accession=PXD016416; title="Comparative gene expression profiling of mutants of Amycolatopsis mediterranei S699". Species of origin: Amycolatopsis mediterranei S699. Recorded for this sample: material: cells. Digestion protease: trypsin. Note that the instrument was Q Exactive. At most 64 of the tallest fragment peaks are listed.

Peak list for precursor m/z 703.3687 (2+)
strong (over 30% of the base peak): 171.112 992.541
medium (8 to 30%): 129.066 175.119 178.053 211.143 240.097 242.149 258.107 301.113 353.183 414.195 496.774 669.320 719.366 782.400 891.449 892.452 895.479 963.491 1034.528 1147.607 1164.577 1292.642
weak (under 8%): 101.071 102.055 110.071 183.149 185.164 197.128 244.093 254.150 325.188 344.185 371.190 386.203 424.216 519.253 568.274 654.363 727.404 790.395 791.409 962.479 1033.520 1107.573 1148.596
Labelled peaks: 175.119 (y1 +R) | 568.274 (y4 +ETY) | 669.320 (y5 +T) | 782.400 (y6 +L) | 895.479 (y7 +L) | 992.541 (y8 +P) | 496.774 (y8++) | 1107.573 (y9 +D) | 1164.577 (y10 +G) | 1292.642 (y12 +GA) | 171.112 (b2 +IG) | 242.149 (b3 +A) | 414.195 (b5 +GD) | 386.203 (a5) | 101.071 (int. GA-CO) | 129.066 (int. GA) | 183.149 (int. PL-CO) | 211.143 (int. PL) | 244.093 (int. AGD) | 301.113 (int. GAGD) | 102.055 (imm(E))
Proposed sequence: IGAGDPLLTETYR (prob. 99%)
PTMs: none | Elemental formula: C62H100N16O21 | Theoretical neutral mass: 1404.7249 Da | Precursor mass error: -1.5 ppm | Intensity explained: 62% | Backbone bonds with an ion: 10 of 12 | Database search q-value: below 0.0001 | Source protein: IucA/IucC family protein (RAM_13695, A0A9R0NV75) | Protein positions: 300-312 | Organism: Amycolatopsis mediterranei | Neutral mass: 1404.723 Da | Order not fixed by the main ion series: E10-Y12
Probable second peptide in the scan: EQIAATASISAADR [z=2] - 258.107 (b2) | 371.190 (b3) | 519.253 (y5) | 719.366 (y7) | 891.449 (y9) | 1033.520 (y11)